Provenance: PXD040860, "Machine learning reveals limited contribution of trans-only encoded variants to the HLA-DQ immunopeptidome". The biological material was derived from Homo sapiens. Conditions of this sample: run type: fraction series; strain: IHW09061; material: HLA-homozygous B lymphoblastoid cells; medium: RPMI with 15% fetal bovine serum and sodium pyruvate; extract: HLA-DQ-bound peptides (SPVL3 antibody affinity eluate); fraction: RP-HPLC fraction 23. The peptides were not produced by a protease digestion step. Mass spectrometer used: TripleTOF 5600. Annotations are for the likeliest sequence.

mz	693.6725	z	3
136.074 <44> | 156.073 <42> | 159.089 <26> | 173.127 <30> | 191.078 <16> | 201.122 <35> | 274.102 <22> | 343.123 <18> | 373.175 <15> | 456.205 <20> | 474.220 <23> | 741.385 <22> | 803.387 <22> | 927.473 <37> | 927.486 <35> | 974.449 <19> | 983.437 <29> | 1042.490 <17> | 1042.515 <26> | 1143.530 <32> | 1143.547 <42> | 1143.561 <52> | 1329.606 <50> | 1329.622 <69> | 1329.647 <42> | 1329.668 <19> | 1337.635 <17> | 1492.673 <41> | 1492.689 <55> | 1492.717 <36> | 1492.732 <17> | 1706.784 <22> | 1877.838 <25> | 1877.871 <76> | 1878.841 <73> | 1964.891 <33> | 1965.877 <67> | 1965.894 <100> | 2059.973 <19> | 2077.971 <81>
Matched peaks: 156.073: y1 +H; 741.385: y6; 927.486: y7 +W; 1042.515: y8 +D; 1143.561: y9 +T; 1329.622: y10 +W; 1492.689: y11 +Y; 803.387: y12^2 +L; 1878.841: y15 +GDT; 1965.894: y16 +S; 983.437: y16^2; 201.122: b2 +LS; 373.175: b4 +GD; 474.220: b5 +T; 974.449: y16-H2O^2; 456.205: b5-H2O; 1706.784: b14-NH3; 173.127: a2; 274.102: internal GDT; 136.074: imm Y; 159.089: imm W
Peptide matches:
#1 LSGDTLYWTDWQTRSIH: 99%
PTMs: none | Calculated monoisotopic mass: 2077.9858 Da | Precursor error: +4.8 ppm | Protein: Low-density lipoprotein receptor-related protein 5 (LRP5, O75197) | Location: 245-261 | Organism: Homo sapiens | Stretches of unproven order: G3-D4, Q12-I16